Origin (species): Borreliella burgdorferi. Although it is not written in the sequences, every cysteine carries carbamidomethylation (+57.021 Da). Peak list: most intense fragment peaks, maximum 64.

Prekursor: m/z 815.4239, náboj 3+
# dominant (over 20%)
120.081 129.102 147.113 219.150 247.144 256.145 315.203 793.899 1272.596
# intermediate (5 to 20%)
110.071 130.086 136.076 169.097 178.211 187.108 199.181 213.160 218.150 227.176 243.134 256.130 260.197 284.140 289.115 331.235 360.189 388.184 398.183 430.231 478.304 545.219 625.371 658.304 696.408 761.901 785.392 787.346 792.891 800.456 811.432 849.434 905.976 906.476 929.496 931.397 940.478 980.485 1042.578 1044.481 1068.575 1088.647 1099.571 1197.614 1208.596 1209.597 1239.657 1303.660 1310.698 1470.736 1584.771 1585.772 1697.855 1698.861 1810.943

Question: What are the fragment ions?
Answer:
- y1, 147.113
- y2, 260.197
- y3, 331.235
- y4, 478.304
- y5, 625.371
- y6, 696.408
- y7, 811.432
- y8, 940.478
- y9, 1068.575
- y10, 1197.614
- y11, 1310.698
- y12, 1470.736
- y13, 1584.771
- y13++, 792.891
- y14, 1697.855
- y14++, 849.434
- y15, 1810.943
- y15++, 905.976
- y19++, 1099.571
- b2, 247.144
- y1-H2O, 129.102
- y1-NH3, 130.086
- a2, 219.150
- VS-H2O internal, 169.097
- VS internal, 187.108
- IL-CO internal, 199.181
- VI internal, 213.160
- IL internal, 227.176
- LE internal, 243.134
- SSN internal, 289.115
- VSSN internal, 388.184
- imm F, 120.081
- y15++ isotope, 906.476
- y13 isotope, 1585.772
- y14 isotope, 1698.861

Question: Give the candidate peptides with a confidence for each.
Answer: FVSSNVILNCLEKEDAFFALK, 0.99

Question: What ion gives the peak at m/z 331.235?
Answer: m/z 331.235 corresponds to y3, i.e. the last 3 residues (ALK), charge 1+.

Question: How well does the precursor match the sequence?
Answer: Theoretical m/z = 815.4225, thus error = +1.7 ppm.

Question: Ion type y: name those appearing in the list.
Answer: y1, y2, y3, y4, y5, y6, y7, y8, y9, y10, y11, y12, y13, y14, y15 and y19.

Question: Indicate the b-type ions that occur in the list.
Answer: b2.